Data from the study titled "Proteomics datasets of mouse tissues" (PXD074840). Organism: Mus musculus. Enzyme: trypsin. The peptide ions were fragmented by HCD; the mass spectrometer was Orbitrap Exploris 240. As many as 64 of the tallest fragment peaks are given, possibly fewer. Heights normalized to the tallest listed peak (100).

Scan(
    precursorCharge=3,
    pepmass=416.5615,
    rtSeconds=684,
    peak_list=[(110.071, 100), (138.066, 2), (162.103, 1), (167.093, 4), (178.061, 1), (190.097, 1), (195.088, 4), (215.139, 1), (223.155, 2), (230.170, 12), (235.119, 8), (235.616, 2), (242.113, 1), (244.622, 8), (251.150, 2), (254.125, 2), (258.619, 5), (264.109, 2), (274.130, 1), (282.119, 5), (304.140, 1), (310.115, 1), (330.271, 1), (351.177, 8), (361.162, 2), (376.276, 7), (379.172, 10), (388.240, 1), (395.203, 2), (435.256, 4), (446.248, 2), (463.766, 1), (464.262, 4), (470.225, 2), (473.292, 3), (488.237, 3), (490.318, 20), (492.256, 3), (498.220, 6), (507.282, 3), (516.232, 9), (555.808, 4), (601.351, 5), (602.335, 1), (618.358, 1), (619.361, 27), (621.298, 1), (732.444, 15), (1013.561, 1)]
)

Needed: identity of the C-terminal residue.
K, lysine.

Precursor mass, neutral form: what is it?
Neutral mass: 1246.663 Da; formula: (m/z − 1.00728) × 3.

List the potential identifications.
HPSGHLENK[TMT6plex], 0.99

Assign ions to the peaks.
110.071 = imm. H; 167.093 = internal GH-CO; 195.088 = internal GH; 223.155 = internal HL-CO; 230.170 = intact tag; 235.119 = b2; 242.113 = internal PSG; 251.150 = internal HL; 258.619 = b5 2+; 264.109 = internal SGH-H2O; 282.119 = internal SGH; 304.140 = b3-H2O; 351.177 = a4; 361.162 = b4-H2O; 376.276 = y1; 379.172 = b4; 395.203 = internal SGHL; 435.256 = y5 2+; 463.766 = y6 2+; 473.292 = y2-NH3; 488.237 = a5; 490.318 = y2; 492.256 = internal PSGHL; 498.220 = b5-H2O; 507.282 = y7 2+; 516.232 = b5; 555.808 = y8 2+; 601.351 = y3-H2O; 602.335 = y3-NH3; 619.361 = y3; 621.298 = internal PSGHLE; 732.444 = y4; 1013.561 = y7

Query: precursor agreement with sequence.
The error is +0.4 ppm relative to the theoretical m/z of 416.5613.

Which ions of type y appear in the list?
y1, y2, y3, y4, y5, y6, y7 and y8.

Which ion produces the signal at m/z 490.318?
m/z: 490.318 | Ion: y2 | Description: the last 2 residues (NK), charge 1+